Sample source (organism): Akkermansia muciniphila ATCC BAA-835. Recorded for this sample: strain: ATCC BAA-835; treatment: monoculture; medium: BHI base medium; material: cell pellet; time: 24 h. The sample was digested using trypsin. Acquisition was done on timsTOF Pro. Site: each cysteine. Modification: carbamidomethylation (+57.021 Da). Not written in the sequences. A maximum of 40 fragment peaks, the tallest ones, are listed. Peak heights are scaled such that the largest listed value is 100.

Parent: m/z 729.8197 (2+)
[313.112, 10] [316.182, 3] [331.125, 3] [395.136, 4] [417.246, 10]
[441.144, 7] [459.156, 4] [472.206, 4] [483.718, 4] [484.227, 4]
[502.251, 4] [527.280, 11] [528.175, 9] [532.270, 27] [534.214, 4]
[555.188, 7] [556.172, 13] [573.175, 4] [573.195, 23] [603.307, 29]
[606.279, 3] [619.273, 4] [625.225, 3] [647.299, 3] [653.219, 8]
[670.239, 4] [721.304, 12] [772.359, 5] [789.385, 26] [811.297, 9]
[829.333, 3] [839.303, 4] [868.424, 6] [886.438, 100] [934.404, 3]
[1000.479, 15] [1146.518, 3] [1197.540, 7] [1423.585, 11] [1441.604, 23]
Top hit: [Gln->pyro-Glu]-QMTDNPWADIER
Confidence: 99%
Modifications: cyclisation to pyroglutamate on the N-terminus | Monoisotopic mass: 1457.6245 Da | Mass error: +0.2 ppm | Explained intensity: 71% | Bond coverage: 6 of 11 | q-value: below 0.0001 | Neutral mass: 1457.625 Da | Residues whose order the peaks leave open: Q1-D4, I10-R12
Fragment ions: 313.11 is TDN-H2O internal, 331.13 is TDN internal, 417.25 is y3, 441.14 is b4-H2O, 459.16 is b4, 532.27 is y4, 555.19 is b5-H2O, 556.17 is b5-NH3, 573.20 is b5, 603.31 is y5, 653.22 is b6-NH3, 721.30 is p-NH3++, 772.36 is y6-NH3, 789.39 is y6, 839.30 is b7-NH3, 868.42 is y7-H2O, 886.44 is y7, 1000.48 is y8